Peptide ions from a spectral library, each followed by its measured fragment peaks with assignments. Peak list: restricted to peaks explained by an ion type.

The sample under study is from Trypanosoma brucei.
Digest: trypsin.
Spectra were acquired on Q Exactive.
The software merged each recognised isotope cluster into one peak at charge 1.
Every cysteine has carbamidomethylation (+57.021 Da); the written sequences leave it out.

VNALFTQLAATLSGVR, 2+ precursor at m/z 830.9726
[101.072,0.13][Q immonium]  [120.081,0.35][F immonium]
[158.093,0.05][y_1-NH3+]  [175.120,0.44][y_1+]
[185.129,0.05][int. AL]  [186.088,0.05][int. NA]
[187.145,0.11][int. TL-CO]  [197.093,0.07][b_2-NH3+]
[197.128,0.05][int. TL-H2O]  [201.124,0.19][int. LS]
[214.119,0.55][b_2+]  [215.139,0.12][int. TL]
[230.116,0.07][int. TQ]  [242.150,0.07][int. QL]
[285.156,1.00][b_3+]  [299.172,0.20][int. NAL]
[325.187,0.05][int. TQL-H2O]  [331.210,0.10][y_3+]
[343.198,0.05][int. TQL]  [370.246,0.08][a_4+]
[398.240,0.11][b_4+]  [418.244,0.13][y_4+]
[446.242,0.08][int. NALF]  [531.326,0.07][y_5+]
[632.374,0.18][y_6+]  [703.413,0.35][y_7+]
[774.449,0.73][y_8+]  [1116.641,0.91][y_11+]
[1263.709,0.92][y_12+]
Certainty: 99%

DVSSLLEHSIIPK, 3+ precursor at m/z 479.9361
[102.055,0.02][E immonium]  [110.072,0.09][H immonium]
[129.103,0.20][y_1-H2O+]  [130.087,0.04][y_1-NH3+]
[147.076,0.02][int. SS-CO]  [147.113,0.12][y_1+]
[173.129,0.08][int. SL-CO]  [175.072,0.02][int. SS]
[187.108,1.00][a_2+]  [201.124,0.08][int. SL]
[215.103,0.10][b_2+]  [226.155,0.07][y_2-H2O+]
[244.166,0.44][y_2+]  [270.146,0.10][int. SSL-H2O]
[288.156,0.04][int. SSL]  [347.717,0.02][y_6++]
[357.250,0.03][y_3+]  [451.269,0.05][int. HSII]
[467.225,0.03][int. LEHS]  [612.357,0.08][y_11++]
[694.419,0.06][y_6+]  [805.456,0.05][y_7-H2O+]
[823.470,0.06][y_7+]  [936.549,0.08][y_8+]
[1049.637,0.03][y_9+]
Certainty: 99%

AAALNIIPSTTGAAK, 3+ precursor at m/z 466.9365
[115.087,0.06][a_2+]  [129.103,0.03][y_1-H2O+]
[143.082,0.07][b_2+]  [147.113,0.04][y_1+]
[157.097,0.04][int. PS-CO]  [157.134,0.02][int. AL-CO]
[185.092,0.03][int. PS]  [185.128,0.03][int. AL]
[200.140,0.05][y_2-H2O+]  [211.143,0.01][int. IP]
[214.119,0.07][b_3+]  [218.150,0.03][y_2+]
[228.135,0.08][int. LN]  [256.165,0.02][int. AAL]
[299.172,0.10][int. ALN]  [299.208,0.03][a_4+]
[327.203,0.06][b_4+]  [341.219,0.03][int. LNI]
[346.210,0.06][y_4+]  [370.210,0.06][int. AALN]
[412.253,0.07][int. ALNI]  [424.219,0.14][b_5-NH3+]
[438.272,0.04][int. NIIP]  [441.245,0.27][b_5+]
[447.256,0.06][y_5+]  [515.246,0.03][int. PSTTGA]
[526.335,0.05][a_6+]  [537.305,0.12][b_6-NH3+]
[548.304,0.07][y_6+]  [554.331,0.19][b_6+]
[635.336,0.11][y_7+]  [714.379,0.08][y_8-H2O+]
[732.389,1.00][y_8+]
Certainty: 99%